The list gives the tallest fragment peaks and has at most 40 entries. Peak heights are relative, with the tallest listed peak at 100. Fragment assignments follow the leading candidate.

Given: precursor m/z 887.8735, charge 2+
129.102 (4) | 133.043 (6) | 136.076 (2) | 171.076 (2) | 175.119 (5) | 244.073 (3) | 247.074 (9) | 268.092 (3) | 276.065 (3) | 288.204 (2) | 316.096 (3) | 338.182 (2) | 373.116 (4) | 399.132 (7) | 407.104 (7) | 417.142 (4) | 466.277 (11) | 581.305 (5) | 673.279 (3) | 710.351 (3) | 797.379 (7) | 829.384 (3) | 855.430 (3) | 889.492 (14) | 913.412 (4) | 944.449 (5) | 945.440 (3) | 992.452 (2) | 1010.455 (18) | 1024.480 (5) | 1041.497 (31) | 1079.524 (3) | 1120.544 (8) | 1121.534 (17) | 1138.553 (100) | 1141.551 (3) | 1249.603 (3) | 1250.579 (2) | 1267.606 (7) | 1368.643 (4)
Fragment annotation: 129.102 -> y1-H2O | 133.043 -> imm(C(cam)) | 136.076 -> imm(Y) | 247.074 -> b2 | 276.065 -> int DC[Carbamidomethyl] | 407.104 -> b3 | 466.277 -> y3 | 581.305 -> y4 | 673.279 -> int PPFSED | 710.351 -> y5 | 797.379 -> y6 | 944.449 -> y7 | 1024.480 -> y8-NH3 | 1041.497 -> y8 | 1120.544 -> y9-H2O | 1121.534 -> y9-NH3 | 1138.553 -> y9 | 1250.579 -> y10-NH3 | 1267.606 -> y10 | 1368.643 -> y11
Proposed peptide: MDC[Carbamidomethyl]TEPPFSEDRYK
Assignment confidence: 0.99
PTMs: carbamidomethylation on C3 | Elemental formula: C75H111N19O27S2 | Monoisotopic mass: 1773.7338 Da | Mass error: -0.8 ppm | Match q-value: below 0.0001

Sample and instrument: Taxon: Schistosoma mansoni. The sample: material: male head; time: adult, 45 days after mouse infection; sex: male. Proteins were proteolysed with trypsin.